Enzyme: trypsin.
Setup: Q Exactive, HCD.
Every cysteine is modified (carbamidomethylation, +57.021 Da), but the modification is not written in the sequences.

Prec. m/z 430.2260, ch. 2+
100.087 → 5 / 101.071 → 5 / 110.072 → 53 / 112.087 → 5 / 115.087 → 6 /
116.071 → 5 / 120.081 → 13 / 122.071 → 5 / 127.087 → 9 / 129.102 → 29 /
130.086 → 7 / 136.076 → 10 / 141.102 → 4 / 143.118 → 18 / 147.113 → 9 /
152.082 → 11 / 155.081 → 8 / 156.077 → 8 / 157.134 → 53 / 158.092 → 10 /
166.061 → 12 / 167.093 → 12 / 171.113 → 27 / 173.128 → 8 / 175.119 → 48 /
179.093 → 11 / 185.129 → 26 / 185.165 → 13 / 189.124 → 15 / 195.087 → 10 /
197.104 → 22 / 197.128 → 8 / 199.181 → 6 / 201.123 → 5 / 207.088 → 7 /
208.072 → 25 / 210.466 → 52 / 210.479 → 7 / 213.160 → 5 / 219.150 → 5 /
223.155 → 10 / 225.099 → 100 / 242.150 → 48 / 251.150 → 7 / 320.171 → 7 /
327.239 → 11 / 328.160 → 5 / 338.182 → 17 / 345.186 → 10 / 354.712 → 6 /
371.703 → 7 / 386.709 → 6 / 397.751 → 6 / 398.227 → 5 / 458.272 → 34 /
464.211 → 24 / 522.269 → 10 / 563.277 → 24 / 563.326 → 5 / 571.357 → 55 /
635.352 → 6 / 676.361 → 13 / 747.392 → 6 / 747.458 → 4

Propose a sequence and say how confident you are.
SHLLSM(ox)R [probable, 95%]

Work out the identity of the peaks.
[(175.119, "y1+"), (522.269, "y4+"), (635.352, "y5+"), (386.709, "y6++"), (225.099, "b2+"), (338.182, "b3+"), (158.092, "y1-NH3+"), (345.186, "y3-CH4SO+"), (458.272, "y4-CH4SO+"), (571.357, "y5-CH4SO+"), (354.712, "y6-CH4SO++"), (207.088, "b2-H2O+"), (320.171, "b3-H2O+"), (197.104, "a2+"), (398.227, "prec-CH4SO++"), (110.072, "Imm-H"), (112.087, "Imm-R-NH3")]

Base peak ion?
m/z 225.099 = b2+; the first 2 residues (SH), charge 1+.

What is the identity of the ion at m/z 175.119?
Peak m/z 175.119 -> y1+: the last residue (R), charge 1+.

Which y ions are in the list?
y1, y4, y5 and y6.